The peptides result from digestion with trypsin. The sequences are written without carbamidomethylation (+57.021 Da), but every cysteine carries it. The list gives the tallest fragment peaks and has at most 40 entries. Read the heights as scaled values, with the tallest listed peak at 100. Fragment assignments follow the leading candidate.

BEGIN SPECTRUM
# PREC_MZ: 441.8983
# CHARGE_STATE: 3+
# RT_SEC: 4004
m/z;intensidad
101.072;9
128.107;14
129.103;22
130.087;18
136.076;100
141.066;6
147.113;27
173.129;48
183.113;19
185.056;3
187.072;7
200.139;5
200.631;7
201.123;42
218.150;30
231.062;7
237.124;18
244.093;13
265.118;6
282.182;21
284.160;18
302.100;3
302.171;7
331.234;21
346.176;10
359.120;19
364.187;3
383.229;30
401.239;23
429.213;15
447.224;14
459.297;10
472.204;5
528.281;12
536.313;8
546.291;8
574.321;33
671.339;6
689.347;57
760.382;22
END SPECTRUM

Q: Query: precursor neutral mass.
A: 1322.673 Da. Working: subtract the proton mass 1.00728 from the m/z, then multiply by 3.

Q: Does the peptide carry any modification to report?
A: No.

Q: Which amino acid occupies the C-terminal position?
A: Lysine (K)

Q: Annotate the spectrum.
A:
m/z 136.076: imm. Y
m/z 689.347: y6
m/z 173.129: a2
m/z 201.123: b2
m/z 574.321: y5
m/z 218.150: y2
m/z 383.229: b4-H2O
m/z 147.113: y1
m/z 401.239: b4
m/z 760.382: y7
m/z 129.103: y1-H2O
m/z 331.234: y3
m/z 282.182: b3-H2O
m/z 183.113: b2-H2O
m/z 359.120: internal DDQ
m/z 284.160: internal TVT-H2O
m/z 237.124: internal TY-CO
m/z 130.087: y1-NH3
m/z 244.093: internal DQ
m/z 459.297: y4
m/z 346.176: internal VTY-H2O
m/z 101.072: imm. Q
m/z 546.291: b5-H2O
m/z 302.171: internal TVT
m/z 231.062: internal DD
m/z 187.072: internal AD
m/z 265.118: internal TY
m/z 671.339: y6-H2O
m/z 472.204: internal DDQL
m/z 200.139: y2-H2O
m/z 302.100: internal ADD
m/z 364.187: internal VTY

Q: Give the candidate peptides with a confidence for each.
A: VTVTYADDQLAK
Probability: 0.99
Runners-up: none found

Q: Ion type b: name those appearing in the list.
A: b2 and b4.